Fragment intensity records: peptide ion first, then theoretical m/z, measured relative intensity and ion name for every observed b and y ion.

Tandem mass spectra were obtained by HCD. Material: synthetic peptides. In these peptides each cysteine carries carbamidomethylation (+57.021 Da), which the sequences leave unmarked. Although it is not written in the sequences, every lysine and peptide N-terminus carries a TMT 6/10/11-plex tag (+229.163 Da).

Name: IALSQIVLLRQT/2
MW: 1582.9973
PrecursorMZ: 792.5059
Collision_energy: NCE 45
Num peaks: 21
120.066 4 y1
248.124 6 y2
343.254 98 b1
404.225 12 y3
414.291 100 b2
517.309 8 y4
527.375 52 b3
614.407 33 b4
630.393 5 y5
668.948 2 b10^2
729.462 7 y6
742.466 85 b5
842.546 3 y7
855.550 35 b6
954.619 13 b7
970.604 3 y8
1057.636 7 y9
1067.703 4 b8
1170.720 3 y10
1180.787 3 b9
1241.758 9 y11

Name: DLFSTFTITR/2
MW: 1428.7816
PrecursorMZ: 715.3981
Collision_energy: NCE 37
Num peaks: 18
175.119 80 y1
276.167 13 y2
345.197 100 b1
389.251 7 y3
458.281 45 b2
490.298 8 y4
605.350 36 b3
637.367 10 y5
692.382 30 b4
738.414 10 y6
793.429 52 b5
825.446 29 y7
940.498 30 b6
972.515 34 y8
1041.545 43 b7
1085.599 58 y9
1154.630 6 b8
1255.677 14 b9

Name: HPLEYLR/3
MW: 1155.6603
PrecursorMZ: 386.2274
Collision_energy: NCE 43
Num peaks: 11
175.119 51 y1
184.118 13 b1^2
232.645 3 b2^2
288.203 10 y2
367.229 100 b1
435.240 2 b5^2
451.266 17 y3
464.282 1 b2
580.309 18 y4
693.393 11 y5
790.446 1 y6

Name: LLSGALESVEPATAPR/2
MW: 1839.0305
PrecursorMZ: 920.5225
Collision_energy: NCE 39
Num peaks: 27
175.119 10 y1
272.172 22 y2
343.209 12 y3
343.254 100 b1
444.257 7 y4
456.338 47 b2
515.294 2 y5
543.370 22 b3
600.392 18 b4
612.346 96 y6
671.429 36 b5
741.389 7 y7
784.513 20 b6
840.457 5 y8
913.556 20 b7
927.489 23 y9
1000.588 17 b8
1056.532 10 y10
1099.656 7 b9
1169.616 9 y11
1228.699 21 b10
1240.653 6 y12
1297.675 12 y13
1384.707 27 y14
1396.788 1 b12
1497.791 19 y15
1665.926 2 b15

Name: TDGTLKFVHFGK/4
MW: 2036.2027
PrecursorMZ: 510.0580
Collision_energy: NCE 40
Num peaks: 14
331.218 3 b1
359.216 12 y4^2
376.276 14 y1
433.297 71 y2
446.245 13 b2
503.266 7 b3
537.832 100 b6^2
580.366 68 y3
604.314 21 b4
611.366 64 b7^2
660.913 26 y7^2
717.424 19 y4
729.429 2 b9^2
816.493 2 y5